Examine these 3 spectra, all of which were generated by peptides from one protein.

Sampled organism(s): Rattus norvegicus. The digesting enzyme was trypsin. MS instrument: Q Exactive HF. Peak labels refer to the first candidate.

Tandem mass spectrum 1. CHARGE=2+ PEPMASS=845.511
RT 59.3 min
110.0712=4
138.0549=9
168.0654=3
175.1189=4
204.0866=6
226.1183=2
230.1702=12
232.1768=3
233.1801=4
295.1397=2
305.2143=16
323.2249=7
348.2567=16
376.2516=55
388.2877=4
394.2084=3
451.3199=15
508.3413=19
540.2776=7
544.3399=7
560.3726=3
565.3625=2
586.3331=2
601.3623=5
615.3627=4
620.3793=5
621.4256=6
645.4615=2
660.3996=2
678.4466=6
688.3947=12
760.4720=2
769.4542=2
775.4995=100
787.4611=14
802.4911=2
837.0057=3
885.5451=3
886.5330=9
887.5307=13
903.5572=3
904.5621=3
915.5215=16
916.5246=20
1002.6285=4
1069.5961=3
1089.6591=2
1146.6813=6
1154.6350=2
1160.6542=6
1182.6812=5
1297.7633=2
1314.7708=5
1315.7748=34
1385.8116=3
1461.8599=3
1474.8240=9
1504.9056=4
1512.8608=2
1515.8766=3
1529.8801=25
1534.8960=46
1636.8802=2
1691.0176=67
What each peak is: 451.3199 y1+ +K(tmtpro); 508.3413 y2+ +G; 621.4256 y3+ +L; 678.4466 y4+ +G; 775.4995 y5+ +P; 903.5572 y6+ +Q; 1002.6285 y7+ +V; 1089.6591 y8+ +S; 1146.6813 y9+ +G; 1314.7708 y11+ +PA; 376.2516 b1+ +(tmtpro)-A; 544.3399 b3+ +PA; 601.3623 b4+ +G; 688.3947 b5+ +S; 787.4611 b6+ +V; 915.5215 b7+ +Q; 1069.5961 b9+ +PG; 1182.6812 b10+ +L; 886.5330 y6-NH3+; 769.4542 b6-H2O+; 348.2567 a1+; 660.3996 a5+; 887.5307 a7+; 226.1183 internal QP; 540.2776 internal PAGSVQ; 305.2143 whole tag; 904.5621 y6+ iso1
Proposed peptide: (tmtpro)-APAGSVQPGLGK(tmtpro)
Est. probability: 0.99

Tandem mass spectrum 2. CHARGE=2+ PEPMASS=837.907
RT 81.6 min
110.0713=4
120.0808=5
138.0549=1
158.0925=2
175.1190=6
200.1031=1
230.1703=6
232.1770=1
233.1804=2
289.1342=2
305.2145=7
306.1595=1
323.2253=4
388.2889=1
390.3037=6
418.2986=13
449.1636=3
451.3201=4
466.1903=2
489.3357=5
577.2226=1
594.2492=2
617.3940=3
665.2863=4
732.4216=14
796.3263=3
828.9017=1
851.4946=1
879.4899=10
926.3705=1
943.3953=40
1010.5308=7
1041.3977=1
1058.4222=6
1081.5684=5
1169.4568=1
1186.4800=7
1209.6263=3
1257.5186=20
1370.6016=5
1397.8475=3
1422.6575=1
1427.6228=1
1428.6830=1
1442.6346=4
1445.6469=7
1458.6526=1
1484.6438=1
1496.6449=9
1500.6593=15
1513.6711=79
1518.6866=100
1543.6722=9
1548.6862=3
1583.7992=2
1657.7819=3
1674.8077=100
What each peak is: 175.1190 y1+ +R; 306.1595 y2+ +M; 466.1903 y3+ +C(cam); 594.2492 y4+ +Q; 665.2863 y5+ +A; 796.3263 y6+ +M; 943.3953 y7+ +F; 1058.4222 y8+ +D; 1186.4800 y9+ +Q; 1257.5186 y10+ +A; 418.2986 b1+ +(tmtpro)-L; 489.3357 b2+ +A; 617.3940 b3+ +Q; 732.4216 b4+ +D; 879.4899 b5+ +F; 1010.5308 b6+ +M; 1081.5684 b7+ +A; 1209.6263 b8+ +Q; 158.0925 y1-NH3+; 289.1342 y2-NH3+; 449.1636 y3-NH3+; 577.2226 y4-NH3+; 926.3705 y7-NH3+; 1041.3977 y8-NH3+; 1169.4568 y9-NH3+; 390.3037 a1+; 851.4946 a5+; 828.9017 parent-H2O++; 1674.8077 parent+; 120.0808 imm F; 305.2145 whole tag
Proposed peptide: (tmtpro)-LAQDFMAQC(cam)MR
Est. probability: 0.99

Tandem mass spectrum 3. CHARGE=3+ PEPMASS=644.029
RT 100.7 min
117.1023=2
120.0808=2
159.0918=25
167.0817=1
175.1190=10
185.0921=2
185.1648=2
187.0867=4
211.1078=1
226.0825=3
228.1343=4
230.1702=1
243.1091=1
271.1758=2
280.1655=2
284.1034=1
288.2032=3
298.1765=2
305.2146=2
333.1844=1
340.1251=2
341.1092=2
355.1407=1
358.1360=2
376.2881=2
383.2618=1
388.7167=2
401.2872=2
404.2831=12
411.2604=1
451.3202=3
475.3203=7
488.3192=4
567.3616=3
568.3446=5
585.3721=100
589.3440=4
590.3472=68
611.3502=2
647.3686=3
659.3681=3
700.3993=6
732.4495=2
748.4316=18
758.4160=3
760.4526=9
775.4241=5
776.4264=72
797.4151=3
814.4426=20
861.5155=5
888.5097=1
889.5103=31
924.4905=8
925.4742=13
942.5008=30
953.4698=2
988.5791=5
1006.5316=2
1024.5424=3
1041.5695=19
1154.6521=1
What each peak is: 175.1190 y1+ +R; 288.2032 y2+ +L; 401.2872 y3+ +L; 488.3192 y4+ +S; 585.3721 y5+ +P; 700.3993 y6+ +D; 814.4426 y7+ +N; 942.5008 y8+ +Q; 1041.5695 y9+ +V; 1154.6521 y10+ +L; 404.2831 b1+ +(tmtpro)-V; 475.3203 b2+ +A; 590.3472 b3+ +D; 776.4264 b4+ +W; 889.5103 b5+ +L; 988.5791 b6+ +V; 271.1758 y2-NH3+; 567.3616 y5-H2O+; 568.3446 y5-NH3+; 797.4151 y7-NH3+; 924.4905 y8-H2O+; 925.4742 y8-NH3+; 1024.5424 y9-NH3+; 758.4160 b4-H2O+; 376.2881 a1+; 748.4316 a4+; 861.5155 a5+; 167.0817 internal PS-H2O; 185.0921 internal PS; 228.1343 internal VQ; 243.1091 internal QN; 280.1655 internal PSL-H2O; 298.1765 internal PSL; 358.1360 internal QND; 411.2604 internal PSLL; 159.0918 imm W; 305.2146 whole tag
Proposed peptide: (tmtpro)-VADWLVQNDPSLLR
Est. probability: 0.99

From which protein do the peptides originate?
Centrosomal protein 170B (Cep170b, D4A1G8).